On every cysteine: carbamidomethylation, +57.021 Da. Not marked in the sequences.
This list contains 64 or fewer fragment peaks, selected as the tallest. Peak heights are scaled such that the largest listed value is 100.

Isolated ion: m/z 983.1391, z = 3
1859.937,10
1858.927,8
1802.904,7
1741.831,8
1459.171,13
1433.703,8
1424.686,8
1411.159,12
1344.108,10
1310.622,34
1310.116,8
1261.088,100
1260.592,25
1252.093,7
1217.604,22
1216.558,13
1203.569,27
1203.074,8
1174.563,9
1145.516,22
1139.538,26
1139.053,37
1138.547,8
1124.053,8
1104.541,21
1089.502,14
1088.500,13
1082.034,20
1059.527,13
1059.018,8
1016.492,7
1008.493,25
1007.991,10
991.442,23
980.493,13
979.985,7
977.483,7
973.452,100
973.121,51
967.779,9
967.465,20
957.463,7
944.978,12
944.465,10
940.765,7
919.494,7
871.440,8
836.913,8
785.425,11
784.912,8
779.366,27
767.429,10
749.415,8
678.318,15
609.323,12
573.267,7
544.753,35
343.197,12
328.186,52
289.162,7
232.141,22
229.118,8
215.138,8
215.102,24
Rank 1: VDLVDENFTELRGEIAGPPDTPYEGGR selected as M+1 (85%)
Modified residues: none; Chemical formula: C128H196N34O46; Intensity explained: 53%; Bonds covered: 15 of 26; From protein: Ubiquitin-conjugating enzyme E2 K (Ube2k, G3IBF7); Position in protein: 29-55; Observed mass: 2946.395 Da (M+1 peak); Residues whose order the peaks leave open: V1-D2, N7-F8, E10-I15, P19-D20, P22-E24, G26-R27
Fragment ions:
y2	232.14
y3	289.16
y6	678.32
y7	779.37
y9	991.44
y10	1088.50
y10^2	544.75
y11	1145.52
y11^2	573.27
y12	1216.56
y18^2	957.46
y19^2	1007.99
y21^2	1138.55
y22^2	1203.07
y23^2	1260.59
y24^2	1310.12
b2	215.10
b3	328.19
b17	1858.93
b22-18^2	1174.56
int. DL	229.12
y19^2 13C	1008.49
y10 13C	1089.50
y21^2 13C	1139.05
y22^2 13C	1203.57
y23^2 13C	1261.09
y24^2 13C	1310.62
b17 13C	1859.94

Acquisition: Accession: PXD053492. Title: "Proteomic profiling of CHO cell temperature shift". Sampled organism(s): Cricetulus griseus. The sample: strain: CHO-K1 (monoclonal antibody producing); material: cells; medium: SFM-II; treatment: 37 °C (no shift). Protein cleavage by trypsin. Fragmentation: HCD; instrument: Orbitrap Eclipse.